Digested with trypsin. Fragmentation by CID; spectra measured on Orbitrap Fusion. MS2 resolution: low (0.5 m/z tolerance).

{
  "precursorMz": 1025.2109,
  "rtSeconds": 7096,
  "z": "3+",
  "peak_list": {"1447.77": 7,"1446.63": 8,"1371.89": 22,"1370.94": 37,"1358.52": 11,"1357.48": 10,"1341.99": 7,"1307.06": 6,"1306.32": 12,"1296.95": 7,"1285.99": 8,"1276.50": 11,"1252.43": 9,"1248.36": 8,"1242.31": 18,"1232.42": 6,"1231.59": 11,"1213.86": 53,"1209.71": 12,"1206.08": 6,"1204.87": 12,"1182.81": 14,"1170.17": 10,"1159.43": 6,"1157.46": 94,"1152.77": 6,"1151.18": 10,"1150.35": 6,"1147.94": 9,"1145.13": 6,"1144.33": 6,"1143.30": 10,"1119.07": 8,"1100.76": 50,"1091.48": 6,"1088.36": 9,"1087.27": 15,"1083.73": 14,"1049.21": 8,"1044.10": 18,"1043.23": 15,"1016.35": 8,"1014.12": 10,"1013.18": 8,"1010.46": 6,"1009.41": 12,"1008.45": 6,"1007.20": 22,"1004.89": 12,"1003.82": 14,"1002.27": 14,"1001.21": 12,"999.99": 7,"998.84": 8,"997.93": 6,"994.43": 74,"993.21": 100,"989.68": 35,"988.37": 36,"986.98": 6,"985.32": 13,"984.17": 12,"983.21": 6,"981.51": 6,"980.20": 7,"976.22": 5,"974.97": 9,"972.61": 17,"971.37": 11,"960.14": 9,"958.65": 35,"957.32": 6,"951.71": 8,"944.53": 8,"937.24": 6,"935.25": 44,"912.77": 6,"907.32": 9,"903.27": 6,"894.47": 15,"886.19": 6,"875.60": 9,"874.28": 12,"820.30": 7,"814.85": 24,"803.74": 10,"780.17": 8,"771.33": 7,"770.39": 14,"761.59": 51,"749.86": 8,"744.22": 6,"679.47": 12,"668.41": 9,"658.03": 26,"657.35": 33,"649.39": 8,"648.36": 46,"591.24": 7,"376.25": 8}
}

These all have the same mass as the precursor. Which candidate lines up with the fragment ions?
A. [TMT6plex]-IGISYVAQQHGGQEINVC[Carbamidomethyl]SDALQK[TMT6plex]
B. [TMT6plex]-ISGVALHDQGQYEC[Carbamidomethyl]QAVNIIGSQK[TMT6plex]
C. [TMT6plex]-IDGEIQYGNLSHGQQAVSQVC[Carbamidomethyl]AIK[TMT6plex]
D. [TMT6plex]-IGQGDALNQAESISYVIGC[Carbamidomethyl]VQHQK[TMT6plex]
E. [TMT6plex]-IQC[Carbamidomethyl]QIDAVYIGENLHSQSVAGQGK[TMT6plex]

It is B, [TMT6plex]-ISGVALHDQGQYEC[Carbamidomethyl]QAVNIIGSQK[TMT6plex]. Matching the b and y ions to the spectrum gives 5 for A, 26 for B, 7 for C, 7 for D and 8 for E.

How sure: confident
Ions assigned: y1 376.25, y3 591.24, y4 648.36, y4 isotope 649.39, b5 657.35, b11^2 668.41, b12^2 749.86, y5 761.59, b6 770.39, b6 isotope 771.33, b13^2 814.85, b14^2 894.47, b7 907.32, b15^2 958.65, y7 988.37, b18^2 1100.76, y18^2 1152.77, b19^2 1157.46, b20^2 1213.86, b21^2 1242.31, y11 1446.63, y11 isotope 1447.77